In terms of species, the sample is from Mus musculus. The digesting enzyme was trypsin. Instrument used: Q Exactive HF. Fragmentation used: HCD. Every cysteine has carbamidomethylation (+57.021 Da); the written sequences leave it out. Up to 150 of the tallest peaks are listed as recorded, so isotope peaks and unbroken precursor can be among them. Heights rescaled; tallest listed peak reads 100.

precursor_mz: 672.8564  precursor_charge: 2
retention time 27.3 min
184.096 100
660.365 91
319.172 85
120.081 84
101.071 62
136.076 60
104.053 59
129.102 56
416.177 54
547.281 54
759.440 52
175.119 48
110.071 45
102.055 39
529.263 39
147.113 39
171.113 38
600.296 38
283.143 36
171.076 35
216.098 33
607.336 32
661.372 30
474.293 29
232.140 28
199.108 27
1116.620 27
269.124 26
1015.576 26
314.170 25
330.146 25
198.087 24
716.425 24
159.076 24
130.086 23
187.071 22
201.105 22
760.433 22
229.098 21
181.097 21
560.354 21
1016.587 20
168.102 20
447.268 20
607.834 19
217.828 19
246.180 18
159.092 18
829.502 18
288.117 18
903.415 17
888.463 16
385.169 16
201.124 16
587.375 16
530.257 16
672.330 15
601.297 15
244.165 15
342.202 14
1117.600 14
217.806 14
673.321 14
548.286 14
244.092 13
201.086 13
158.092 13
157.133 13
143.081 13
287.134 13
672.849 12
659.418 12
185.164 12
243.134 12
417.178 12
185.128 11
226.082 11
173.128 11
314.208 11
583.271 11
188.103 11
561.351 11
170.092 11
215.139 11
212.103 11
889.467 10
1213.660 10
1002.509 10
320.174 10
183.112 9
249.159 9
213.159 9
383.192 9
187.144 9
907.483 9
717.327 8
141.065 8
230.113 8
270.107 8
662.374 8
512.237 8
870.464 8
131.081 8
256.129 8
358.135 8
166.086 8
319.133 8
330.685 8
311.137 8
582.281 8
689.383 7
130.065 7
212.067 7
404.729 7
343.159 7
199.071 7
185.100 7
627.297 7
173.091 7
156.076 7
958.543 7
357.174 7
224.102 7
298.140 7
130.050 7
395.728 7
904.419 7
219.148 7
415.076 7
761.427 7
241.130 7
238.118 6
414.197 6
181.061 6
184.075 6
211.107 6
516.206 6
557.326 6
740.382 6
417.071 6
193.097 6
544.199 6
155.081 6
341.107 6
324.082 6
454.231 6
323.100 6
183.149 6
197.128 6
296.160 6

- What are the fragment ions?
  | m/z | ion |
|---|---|
| 147.11 | y1 +K |
| 246.18 | y2 +V |
| 474.29 | y3 +K(+100.02) |
| 587.38 | y4 +I |
| 716.43 | y5 +E |
| 829.50 | y6 +I |
| 958.54 | y7 +E |
| 1015.58 | y8 +G |
| 1116.62 | y9 +T |
| 1213.66 | y10 +P |
| 607.34 | y10++ |
| 229.10 | b2 +MP |
| 330.15 | b3 +T |
| 516.21 | b5 +GE |
| 129.10 | y1-H2O |
| 130.09 | y1-NH3 |
| 201.11 | a2 |
| 102.06 | imm E |
| 104.05 | imm M |
| 607.83 | y10++ isotope |
| 1016.59 | y8 isotope |

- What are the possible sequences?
  MPTGEIEIK(+100.02)VK
ID confidence: 99%
Could also be: none